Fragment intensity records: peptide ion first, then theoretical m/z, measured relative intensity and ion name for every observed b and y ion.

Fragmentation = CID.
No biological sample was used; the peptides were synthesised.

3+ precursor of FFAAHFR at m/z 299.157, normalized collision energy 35
(175.119 | 30) (y1);
(230.127 | 310) (y3 2+);
(265.645 | 130) (y4 2+);
(287.642 | 20) (b5 2+);
(322.187 | 110) (y2);
(374.698 | 1000) (y6 2+);
(459.246 | 70) (y3);
(530.283 | 30) (y4)

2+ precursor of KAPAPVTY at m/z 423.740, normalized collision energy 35
(182.081 | 510) (y1);
(200.139 | 50) (b2);
(283.129 | 620) (y2);
(297.192 | 20) (b3);
(333.203 | 150) (b7 2+);
(368.229 | 260) (b4);
(479.250 | 310) (y4);
(550.287 | 30) (y5);
(564.350 | 750) (b6);
(647.340 | 150) (y6);
(665.398 | 1000) (b7);
(718.377 | 20) (y7)

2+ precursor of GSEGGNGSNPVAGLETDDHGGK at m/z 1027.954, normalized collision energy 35
(398.215 | 160) (y4);
(502.189 | 20) (b6);
(513.242 | 150) (y5);
(559.211 | 20) (b7);
(628.269 | 110) (y6);
(646.243 | 20) (b8);
(648.315 | 10) (y13 2+);
(705.336 | 10) (y14 2+);
(729.316 | 300) (y7);
(760.286 | 100) (b9);
(777.363 | 20) (y16 2+);
(834.385 | 60) (y17 2+);
(857.338 | 20) (b10);
(858.359 | 420) (y8);
(862.895 | 40) (y18 2+);
(891.406 | 320) (y19 2+);
(897.880 | 10) (b19 2+);
(926.391 | 20) (b20 2+);
(954.901 | 30) (b21 2+);
(955.927 | 90) (y20 2+);
(956.407 | 220) (b11);
(971.443 | 140) (y9);
(999.443 | 40) (y21 2+);
(1084.465 | 40) (b13);
(1099.501 | 840) (y11);
(1197.549 | 120) (b14);
(1198.570 | 100) (y12);
(1295.623 | 1000) (y13);
(1326.592 | 90) (b15);
(1409.666 | 210) (y14);
(1427.640 | 30) (b16);
(1496.698 | 70) (y15);
(1542.667 | 80) (b17);
(1553.719 | 120) (y16);
(1657.694 | 90) (b18);
(1794.753 | 90) (b19)

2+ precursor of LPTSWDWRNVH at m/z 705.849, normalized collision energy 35
(255.145 | 10) (y2);
(312.192 | 50) (b3);
(356.188 | 20) (y5 2+);
(369.188 | 30) (y3);
(399.224 | 30) (b4);
(506.741 | 80) (y7 2+);
(521.759 | 20) (b8 2+);
(525.289 | 130) (y4);
(550.257 | 140) (y8 2+);
(578.780 | 130) (b9 2+);
(585.303 | 80) (b5);
(600.781 | 320) (y9 2+);
(628.315 | 190) (b10 2+);
(649.307 | 1000) (y10 2+);
(700.330 | 30) (b6);
(711.369 | 240) (y5);
(826.395 | 270) (y6);
(886.409 | 50) (b7);
(1012.475 | 160) (y7);
(1042.510 | 50) (b8);
(1099.507 | 180) (y8);
(1156.553 | 50) (b9);
(1200.554 | 130) (y9);
(1255.622 | 720) (b10)